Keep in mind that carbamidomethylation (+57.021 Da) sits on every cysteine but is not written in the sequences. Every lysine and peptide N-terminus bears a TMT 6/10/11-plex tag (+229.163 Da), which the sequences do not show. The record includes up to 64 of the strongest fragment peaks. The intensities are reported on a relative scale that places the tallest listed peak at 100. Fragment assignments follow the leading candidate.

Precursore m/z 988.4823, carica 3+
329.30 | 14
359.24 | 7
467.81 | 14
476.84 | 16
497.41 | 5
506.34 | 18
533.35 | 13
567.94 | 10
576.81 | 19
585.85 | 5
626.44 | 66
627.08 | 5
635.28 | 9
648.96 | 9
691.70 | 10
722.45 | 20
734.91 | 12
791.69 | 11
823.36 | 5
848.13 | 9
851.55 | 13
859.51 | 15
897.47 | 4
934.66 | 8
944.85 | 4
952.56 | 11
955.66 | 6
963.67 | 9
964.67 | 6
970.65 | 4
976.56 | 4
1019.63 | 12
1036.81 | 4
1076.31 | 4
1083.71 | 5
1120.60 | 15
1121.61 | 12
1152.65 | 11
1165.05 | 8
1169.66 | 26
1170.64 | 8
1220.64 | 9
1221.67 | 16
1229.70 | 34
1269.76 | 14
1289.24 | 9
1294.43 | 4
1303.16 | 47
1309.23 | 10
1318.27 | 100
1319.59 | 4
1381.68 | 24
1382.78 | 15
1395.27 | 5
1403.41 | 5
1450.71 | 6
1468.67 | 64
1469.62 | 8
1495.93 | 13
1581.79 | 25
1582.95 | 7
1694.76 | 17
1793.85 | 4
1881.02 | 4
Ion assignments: 1318.27 [y23++], 626.44 [b4+], 1468.67 [y12+], 1303.16 [b21++], 1229.70 [b20++], 1169.66 [y20++], 1581.79 [y13+], 1381.68 [y11+], 722.45 [y6+], 506.34 [y4+], 1694.76 [y14+], 1221.67 [y10+], 476.84 [b7++], 1120.60 [y9+], 859.51 [y7+], 1269.76 [b10+ or y22++], 329.30 [b1+], 1495.93 [b12+], 851.55 [b6+], 1019.63 [y8+], 734.91 [y12++], 791.69 [y13++], 1152.65 [b9-H2O+], 952.56 [b7+], 1309.23 [y23-H2O++], 1220.64 [b20-H2O++], 848.13 [y14++], 635.28 [y5+], 934.66 [b7-H2O+], 1469.62 [y12+ isotope], 1165.05 [b19++], 359.24 [y3+], 1450.71 [y12-H2O+], 585.85 [b9++], 1395.27 [b23++], 1083.71 [b8+], 497.41 [b3+], 823.36 [y21+++], 1294.43 [b21-H2O++], 1881.02 [y16+], 1793.85 [y15+], 897.47 [y15++]
Candidate peptides:
  VPAEPQTMSVLISCTTCHSEFPSR - 99%
Modified residues: only the fixed ones; Theoretical neutral mass: 2962.4190 Da; Mass error: +2.1 ppm; Explained intensity: 80%; Backbone bonds with an ion: 20 of 23; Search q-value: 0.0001; Species: Homo sapiens; Neutral mass: 2962.425 Da; Stretches of unproven order: P2-A3, P5-Q6, P22-S23

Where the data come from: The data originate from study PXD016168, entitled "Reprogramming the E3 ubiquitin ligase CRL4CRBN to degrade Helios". The sample was taken from Homo sapiens. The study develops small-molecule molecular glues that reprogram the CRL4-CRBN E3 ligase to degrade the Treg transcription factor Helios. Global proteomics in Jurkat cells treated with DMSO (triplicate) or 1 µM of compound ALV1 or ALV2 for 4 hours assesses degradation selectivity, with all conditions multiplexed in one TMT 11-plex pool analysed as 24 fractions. Sample details: run type: fraction series; strain: Jurkat; material: cells; health: T-cell acute lymphoblastic leukemia cell line; time: 4 hours; tmt channels: vehicle (DMSO) x3, ALV1 1 µM, ALV2 1 µM; fraction: 19. For digestion, trypsin was used. Data were collected with CID fragmentation on Orbitrap Fusion Lumos. The fragment scans are low resolution (about ±0.5 m/z).